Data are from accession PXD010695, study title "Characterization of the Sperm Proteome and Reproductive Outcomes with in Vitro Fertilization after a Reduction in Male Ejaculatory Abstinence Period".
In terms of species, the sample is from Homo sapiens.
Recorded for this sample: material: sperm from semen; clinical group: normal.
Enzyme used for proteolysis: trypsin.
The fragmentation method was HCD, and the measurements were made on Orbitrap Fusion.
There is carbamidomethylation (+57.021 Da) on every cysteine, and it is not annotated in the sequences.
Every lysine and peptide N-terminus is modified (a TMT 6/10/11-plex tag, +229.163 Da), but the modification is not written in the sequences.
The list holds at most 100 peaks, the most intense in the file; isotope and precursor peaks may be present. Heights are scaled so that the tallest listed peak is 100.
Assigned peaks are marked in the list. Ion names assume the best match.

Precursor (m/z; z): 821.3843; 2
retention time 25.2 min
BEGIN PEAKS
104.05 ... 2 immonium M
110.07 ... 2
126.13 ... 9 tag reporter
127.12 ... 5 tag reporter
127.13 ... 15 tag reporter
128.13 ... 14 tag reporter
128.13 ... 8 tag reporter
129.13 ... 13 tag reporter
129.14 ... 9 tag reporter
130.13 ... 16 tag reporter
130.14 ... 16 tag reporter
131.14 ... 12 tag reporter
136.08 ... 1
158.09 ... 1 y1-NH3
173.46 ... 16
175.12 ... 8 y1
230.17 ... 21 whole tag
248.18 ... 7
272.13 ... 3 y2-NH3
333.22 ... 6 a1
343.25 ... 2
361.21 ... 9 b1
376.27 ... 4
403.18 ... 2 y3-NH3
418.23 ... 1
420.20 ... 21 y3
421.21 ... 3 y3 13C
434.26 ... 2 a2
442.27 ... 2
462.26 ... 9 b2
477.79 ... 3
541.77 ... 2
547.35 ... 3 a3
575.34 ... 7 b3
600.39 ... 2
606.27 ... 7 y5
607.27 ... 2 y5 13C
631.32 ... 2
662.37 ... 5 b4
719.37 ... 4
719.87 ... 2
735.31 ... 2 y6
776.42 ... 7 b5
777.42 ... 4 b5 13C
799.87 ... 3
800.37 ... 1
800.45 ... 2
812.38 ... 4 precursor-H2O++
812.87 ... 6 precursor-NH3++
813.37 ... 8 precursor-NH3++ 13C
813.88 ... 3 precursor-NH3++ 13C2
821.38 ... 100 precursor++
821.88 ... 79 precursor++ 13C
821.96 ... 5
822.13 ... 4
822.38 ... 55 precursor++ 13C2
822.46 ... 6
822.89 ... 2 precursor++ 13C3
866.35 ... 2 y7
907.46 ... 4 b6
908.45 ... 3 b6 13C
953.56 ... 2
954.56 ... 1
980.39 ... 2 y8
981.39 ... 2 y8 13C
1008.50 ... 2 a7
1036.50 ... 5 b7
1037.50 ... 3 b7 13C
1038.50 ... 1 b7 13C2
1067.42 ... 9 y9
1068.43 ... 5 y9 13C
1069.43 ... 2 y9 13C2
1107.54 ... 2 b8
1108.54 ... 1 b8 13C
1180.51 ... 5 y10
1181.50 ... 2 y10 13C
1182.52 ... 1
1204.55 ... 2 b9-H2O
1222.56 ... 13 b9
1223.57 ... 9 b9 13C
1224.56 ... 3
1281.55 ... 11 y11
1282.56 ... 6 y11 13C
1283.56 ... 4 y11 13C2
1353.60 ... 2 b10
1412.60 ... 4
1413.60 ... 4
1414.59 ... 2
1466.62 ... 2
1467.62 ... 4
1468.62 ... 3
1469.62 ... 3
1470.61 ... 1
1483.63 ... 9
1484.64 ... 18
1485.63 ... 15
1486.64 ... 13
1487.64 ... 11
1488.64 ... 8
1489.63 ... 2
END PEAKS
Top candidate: MTISNMEADMNR (0.99)
Theoretical neutral mass: 1640.7523 Da
Precursor mass error: +1.0 ppm
Bond coverage: 11 of 11
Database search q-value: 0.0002
Organism: Homo sapiens
Order taken from the database: none